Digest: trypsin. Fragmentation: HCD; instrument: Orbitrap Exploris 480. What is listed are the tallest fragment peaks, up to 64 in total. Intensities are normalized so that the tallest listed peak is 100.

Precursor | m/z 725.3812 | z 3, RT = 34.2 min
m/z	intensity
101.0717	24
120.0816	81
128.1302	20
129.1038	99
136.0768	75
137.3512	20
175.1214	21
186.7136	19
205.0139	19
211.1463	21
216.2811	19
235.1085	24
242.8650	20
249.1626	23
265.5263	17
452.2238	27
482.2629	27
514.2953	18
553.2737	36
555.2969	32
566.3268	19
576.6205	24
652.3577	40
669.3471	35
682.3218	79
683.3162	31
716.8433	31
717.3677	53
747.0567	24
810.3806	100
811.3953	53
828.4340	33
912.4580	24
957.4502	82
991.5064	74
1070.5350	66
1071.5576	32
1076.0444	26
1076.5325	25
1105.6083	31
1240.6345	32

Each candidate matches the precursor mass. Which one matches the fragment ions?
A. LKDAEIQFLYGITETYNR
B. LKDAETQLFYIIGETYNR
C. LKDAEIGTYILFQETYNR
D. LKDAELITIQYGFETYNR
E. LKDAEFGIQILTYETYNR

Choice C (LKDAEIGTYILFQETYNR).

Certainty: 99%
Assignments: 175.1214 y(1), 452.2238 y(3), 553.2737 y(4), 682.3218 y(5), 810.3806 y(6), 957.4502 y(7), 1070.5350 y(8), 828.4340 b(8), 991.5064 b(9), 652.3577 b(6)-H2O, 101.0717 immonium Q, 120.0816 immonium F, 136.0768 immonium Y